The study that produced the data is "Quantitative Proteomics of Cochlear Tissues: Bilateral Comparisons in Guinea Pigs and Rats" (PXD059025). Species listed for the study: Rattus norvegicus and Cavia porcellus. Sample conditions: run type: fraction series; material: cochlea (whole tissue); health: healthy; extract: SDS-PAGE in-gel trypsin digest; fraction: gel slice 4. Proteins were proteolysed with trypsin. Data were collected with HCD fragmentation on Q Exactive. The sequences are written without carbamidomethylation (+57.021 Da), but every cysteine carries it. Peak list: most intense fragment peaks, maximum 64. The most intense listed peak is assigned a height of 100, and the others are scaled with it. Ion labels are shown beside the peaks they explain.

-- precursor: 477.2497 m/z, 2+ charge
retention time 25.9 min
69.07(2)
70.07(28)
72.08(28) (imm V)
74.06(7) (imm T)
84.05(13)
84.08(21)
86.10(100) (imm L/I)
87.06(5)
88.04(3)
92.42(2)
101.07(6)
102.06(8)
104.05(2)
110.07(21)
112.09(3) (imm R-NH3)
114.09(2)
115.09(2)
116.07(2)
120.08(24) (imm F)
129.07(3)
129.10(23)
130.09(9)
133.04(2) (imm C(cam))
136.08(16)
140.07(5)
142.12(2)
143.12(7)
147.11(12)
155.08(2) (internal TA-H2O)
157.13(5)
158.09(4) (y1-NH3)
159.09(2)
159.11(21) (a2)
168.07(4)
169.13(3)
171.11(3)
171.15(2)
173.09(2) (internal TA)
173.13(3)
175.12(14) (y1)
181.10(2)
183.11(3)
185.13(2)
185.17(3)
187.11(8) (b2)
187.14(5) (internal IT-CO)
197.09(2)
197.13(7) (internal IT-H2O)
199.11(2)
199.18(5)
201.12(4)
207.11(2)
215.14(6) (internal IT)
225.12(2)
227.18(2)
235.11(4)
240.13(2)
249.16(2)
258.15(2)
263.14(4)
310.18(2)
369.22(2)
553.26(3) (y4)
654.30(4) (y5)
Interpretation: SVITACFR
Assignment confidence: 95%
Molecular formula: C41H68N12O12S | Theoretical neutral mass: 952.4800 Da | Matched intensity: 48% | Cleavages seen: 4 of 7 | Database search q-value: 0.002 | Neutral mass: 952.485 Da